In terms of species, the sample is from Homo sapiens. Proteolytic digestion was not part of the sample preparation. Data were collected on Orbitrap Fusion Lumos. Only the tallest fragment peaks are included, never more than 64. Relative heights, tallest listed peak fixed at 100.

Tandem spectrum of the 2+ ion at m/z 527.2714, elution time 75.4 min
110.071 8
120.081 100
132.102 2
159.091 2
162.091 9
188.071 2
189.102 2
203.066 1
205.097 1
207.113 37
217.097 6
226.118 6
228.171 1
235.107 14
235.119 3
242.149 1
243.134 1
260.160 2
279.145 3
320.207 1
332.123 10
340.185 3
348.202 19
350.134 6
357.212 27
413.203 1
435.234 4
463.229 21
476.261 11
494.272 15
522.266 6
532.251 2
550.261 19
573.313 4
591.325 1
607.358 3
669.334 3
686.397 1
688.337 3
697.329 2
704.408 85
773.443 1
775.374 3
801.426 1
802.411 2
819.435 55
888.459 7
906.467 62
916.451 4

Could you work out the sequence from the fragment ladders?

For precursor m/z 527.2714 and charge 2+: neutral mass 1052.528 Da.

y series read C-terminus first; origin at water plus a proton (19.018):
y1 132.102: +113.084 = L/I
y2 260.160: +128.058 = Q
y3 357.212: +97.052 = P
y4 494.272: +137.060 = H
y5 607.358: +113.086 = L/I
y6 704.408: +97.050 = P
y7 819.435: +115.027 = D
y8 906.467: +87.032 = S
Last y ion to MH+: 147.07 = F

With a proton (1.007) as the starting point, the b ladder from the N-terminus reads:
b2 235.107: +234.100 = perhaps A + Y, or F + S, or H + P (order unknown)
b3 350.134: +115.027 = D
b 697.329: +347.195 = an unread stretch
Last b ion to whole peptide (MH+, less water): 338.20 = an unread stretch

The match is the peptide FSDPIHPQL. Its calculated mass is 1052.529 Da. The ladders do not distinguish L from I.

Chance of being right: 0.99
Marked peaks: 110.071 -> H immonium, 120.081 -> F immonium, 132.102 -> y1, 203.066 -> internal SD, 207.113 -> a2, 217.097 -> b2-18, 226.118 -> internal PQ, 235.107 -> b2, 235.119 -> internal HP, 242.149 -> y2-18, 243.134 -> y2-17, 260.160 -> y2, 332.123 -> b3-18, 340.185 -> y3-17, 348.202 -> internal PIH, 350.134 -> b3, 357.212 -> y3, 413.203 -> internal SDPI, 463.229 -> internal DPIH, 476.261 -> y4-18, 494.272 -> y4, 573.313 -> internal PIHPQ, 607.358 -> y5, 669.334 -> a6, 697.329 -> b6, 704.408 -> y6, 801.426 -> y7-18, 802.411 -> y7-17, 819.435 -> y7, 888.459 -> y8-18, 906.467 -> y8